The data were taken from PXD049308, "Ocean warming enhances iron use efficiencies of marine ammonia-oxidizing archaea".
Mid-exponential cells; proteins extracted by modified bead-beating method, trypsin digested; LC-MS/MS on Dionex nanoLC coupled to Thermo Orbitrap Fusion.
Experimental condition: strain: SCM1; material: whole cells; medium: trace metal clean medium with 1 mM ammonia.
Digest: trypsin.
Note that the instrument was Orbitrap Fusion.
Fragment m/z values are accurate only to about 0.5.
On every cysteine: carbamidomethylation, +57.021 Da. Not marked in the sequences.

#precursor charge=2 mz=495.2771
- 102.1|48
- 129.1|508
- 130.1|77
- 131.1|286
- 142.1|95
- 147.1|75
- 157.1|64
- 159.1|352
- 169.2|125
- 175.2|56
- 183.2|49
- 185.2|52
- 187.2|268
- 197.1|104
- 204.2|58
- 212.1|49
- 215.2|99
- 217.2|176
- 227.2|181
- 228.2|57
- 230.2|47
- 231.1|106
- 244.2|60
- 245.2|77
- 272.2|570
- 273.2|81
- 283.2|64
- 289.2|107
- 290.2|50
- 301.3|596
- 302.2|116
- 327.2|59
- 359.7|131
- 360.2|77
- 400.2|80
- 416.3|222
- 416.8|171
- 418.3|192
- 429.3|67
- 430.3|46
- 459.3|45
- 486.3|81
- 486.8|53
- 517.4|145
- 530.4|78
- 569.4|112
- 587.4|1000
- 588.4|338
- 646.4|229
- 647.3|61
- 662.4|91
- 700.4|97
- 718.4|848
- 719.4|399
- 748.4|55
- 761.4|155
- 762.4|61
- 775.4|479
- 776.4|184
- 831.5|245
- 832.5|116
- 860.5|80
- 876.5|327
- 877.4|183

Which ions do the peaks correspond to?
147.1: y1, 204.2: y2, 301.3: y3, 429.3: y4, 530.4: y5, 587.4: y6, 718.4: y7, 359.7: y7²⁺, 831.5: y8, 416.3: y8²⁺, 159.1: b2, 272.2: b3, 129.1: y1-H2O, 187.2: y2-NH3, 283.2: y3-H2O, 569.4: y6-H2O, 700.4: y7-H2O, 131.1: a2, 244.2: a3, 486.3: p-H2O²⁺, 588.4: y6 13C, 719.4: y7 13C, 832.5: y8 13C

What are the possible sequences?
SALMGTKPGK, 0.99

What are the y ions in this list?
y1, y2, y3, y4, y5, y6, y7 and y8.

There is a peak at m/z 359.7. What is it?
The peak at m/z 359.7 is y7²⁺: the last 7 residues (MGTKPGK), charge 2+.